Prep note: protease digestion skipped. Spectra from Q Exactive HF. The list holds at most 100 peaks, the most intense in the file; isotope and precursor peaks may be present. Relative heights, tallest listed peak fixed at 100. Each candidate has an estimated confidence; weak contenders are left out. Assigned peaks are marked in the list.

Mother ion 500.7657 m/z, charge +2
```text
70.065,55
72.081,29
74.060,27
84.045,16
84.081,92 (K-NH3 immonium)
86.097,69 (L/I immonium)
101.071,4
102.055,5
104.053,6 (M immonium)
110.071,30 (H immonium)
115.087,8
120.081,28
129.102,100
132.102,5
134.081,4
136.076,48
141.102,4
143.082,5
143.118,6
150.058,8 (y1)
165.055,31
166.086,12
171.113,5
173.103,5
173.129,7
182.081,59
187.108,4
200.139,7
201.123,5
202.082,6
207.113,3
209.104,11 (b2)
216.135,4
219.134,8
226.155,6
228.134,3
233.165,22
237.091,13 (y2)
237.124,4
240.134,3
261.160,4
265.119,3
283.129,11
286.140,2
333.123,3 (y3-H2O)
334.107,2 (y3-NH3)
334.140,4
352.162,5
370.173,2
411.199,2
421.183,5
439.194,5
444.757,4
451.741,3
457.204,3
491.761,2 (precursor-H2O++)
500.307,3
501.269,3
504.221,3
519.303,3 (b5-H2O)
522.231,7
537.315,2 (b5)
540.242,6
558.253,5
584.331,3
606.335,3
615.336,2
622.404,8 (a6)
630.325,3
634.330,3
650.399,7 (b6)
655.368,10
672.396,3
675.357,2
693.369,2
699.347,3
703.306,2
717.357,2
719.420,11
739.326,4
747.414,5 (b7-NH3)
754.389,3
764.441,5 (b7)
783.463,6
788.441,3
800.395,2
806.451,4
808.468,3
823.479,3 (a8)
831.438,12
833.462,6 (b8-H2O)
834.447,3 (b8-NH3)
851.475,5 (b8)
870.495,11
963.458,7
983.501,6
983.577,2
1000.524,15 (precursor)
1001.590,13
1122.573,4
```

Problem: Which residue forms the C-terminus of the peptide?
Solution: Methionine [M].

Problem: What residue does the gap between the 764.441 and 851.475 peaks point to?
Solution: The spacing of 87.034 matches serine (S), whose residue mass is 87.032.

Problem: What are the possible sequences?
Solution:
  HAKSILNSM: 99%

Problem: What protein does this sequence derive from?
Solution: Kelch-like protein 12 (KLHL12, Q53G59, Homo sapiens), residues 15 to 23.